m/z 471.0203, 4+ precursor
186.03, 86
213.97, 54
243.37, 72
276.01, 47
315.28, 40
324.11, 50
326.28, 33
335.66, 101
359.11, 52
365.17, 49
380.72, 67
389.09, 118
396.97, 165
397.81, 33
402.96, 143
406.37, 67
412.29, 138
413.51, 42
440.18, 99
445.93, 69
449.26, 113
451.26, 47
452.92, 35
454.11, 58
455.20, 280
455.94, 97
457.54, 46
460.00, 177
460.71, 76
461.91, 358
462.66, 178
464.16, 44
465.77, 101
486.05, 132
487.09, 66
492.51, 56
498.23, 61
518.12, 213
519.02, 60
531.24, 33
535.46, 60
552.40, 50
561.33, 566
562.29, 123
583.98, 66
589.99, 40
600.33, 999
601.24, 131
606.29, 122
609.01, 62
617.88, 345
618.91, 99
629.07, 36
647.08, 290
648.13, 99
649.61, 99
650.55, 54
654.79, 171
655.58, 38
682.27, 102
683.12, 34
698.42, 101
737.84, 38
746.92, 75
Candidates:
* IKEDPSLKPILEEIEK [99%]
Modified residues: none
Molecular formula: C85H145N19O28
Calculated monoisotopic mass: 1880.0506 Da
Error: +0.8 ppm
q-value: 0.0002
Precursor neutral mass: 1880.052 Da
Residues whose order the peaks leave open: I1-E3, L7-I10, E15-K16
Peak annotations:
- 186.03: b3++
- 276.01: y2+
- 335.66: b6++
- 389.09: y3+
- 412.29: b11+++
- 486.05: b4+
- 518.12: y4+
- 519.02: y4+ isotope
- 561.33: b10++
- 606.29: y10++
- 617.88: b11++
- 647.08: y5+
- 648.13: y5+ isotope
- 649.61: y11++
- 682.27: b12++
- 698.42: y12++

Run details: Enzyme: trypsin. Fragmentation method: CID. Fragments were measured at unit resolution, so match them within 0.5 m/z.